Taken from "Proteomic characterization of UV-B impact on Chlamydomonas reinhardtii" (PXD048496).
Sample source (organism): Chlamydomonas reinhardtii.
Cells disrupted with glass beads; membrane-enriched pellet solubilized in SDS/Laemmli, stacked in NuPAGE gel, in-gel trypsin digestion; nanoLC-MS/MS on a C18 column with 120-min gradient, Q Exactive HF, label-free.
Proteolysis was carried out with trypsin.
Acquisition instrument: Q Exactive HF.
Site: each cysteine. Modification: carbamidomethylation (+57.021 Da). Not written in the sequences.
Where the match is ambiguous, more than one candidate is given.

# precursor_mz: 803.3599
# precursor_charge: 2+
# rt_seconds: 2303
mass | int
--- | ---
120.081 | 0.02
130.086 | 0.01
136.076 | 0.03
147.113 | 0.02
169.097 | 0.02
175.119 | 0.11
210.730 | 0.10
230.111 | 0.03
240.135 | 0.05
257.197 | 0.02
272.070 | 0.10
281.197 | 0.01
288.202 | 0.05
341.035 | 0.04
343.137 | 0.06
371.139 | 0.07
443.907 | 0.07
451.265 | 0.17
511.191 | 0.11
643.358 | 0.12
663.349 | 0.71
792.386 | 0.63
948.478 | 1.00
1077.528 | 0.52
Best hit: [Gln->pyro-Glu]-QCVGTEGVEPDYIR
Match probability: 0.90
Modified residues: cyclisation to pyroglutamate on the N-terminus; Chemical formula: C68H104N18O25S; Monoisotopic mass: 1604.7141 Da; Bonds covered: 9 of 13; Organism: Chlamydomonas reinhardtii; Order taken from the database: Q1-C2, G4-T5, G7-V8, P10-D11
Peaks accounted for:
136.076 → immonium Y
175.119 → y1
272.070 → b2
288.202 → y2
343.137 → a3
371.139 → b3
451.265 → y3
511.191 → b5-18
663.349 → y5
792.386 → y6
948.478 → y8
1077.528 → y9